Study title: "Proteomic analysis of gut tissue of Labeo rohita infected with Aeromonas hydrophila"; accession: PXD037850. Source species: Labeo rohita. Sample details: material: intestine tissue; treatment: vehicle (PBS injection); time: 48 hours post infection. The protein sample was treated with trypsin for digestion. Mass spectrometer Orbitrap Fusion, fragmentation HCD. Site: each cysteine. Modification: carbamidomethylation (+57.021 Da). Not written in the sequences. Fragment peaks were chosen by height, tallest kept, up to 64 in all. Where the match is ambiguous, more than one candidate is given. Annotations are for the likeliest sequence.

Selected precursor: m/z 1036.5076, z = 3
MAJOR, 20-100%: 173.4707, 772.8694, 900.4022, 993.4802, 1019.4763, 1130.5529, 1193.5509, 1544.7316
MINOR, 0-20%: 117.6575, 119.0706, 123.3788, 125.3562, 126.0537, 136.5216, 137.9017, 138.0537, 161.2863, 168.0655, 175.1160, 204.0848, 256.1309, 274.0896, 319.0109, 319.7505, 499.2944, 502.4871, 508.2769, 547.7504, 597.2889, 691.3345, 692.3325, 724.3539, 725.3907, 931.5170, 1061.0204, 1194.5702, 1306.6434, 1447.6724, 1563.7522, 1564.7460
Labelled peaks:
- y14^2, 772.8694
- b8, 900.4022
- y14, 1544.7316
- b11, 1193.5509
- y10, 1130.5529
- b14 13C, 1564.7460
- y6, 725.3907
- b14, 1563.7522
- b12, 1306.6434
- y4, 499.2944
- b11^2, 597.2889
- y13, 1447.6724
- y13^2, 724.3539
- b10^2, 547.7504
- y1, 175.1160
Candidate: SSEPVREDPPVIQEPPGYGGYQPEPLNR
Certainty: 90%
Modified residues: none
Elemental formula: C137H207N37O46
Precursor error: +0.4 ppm
Backbone bonds with an ion: 10 of 27
Precursor neutral mass: 3106.501 Da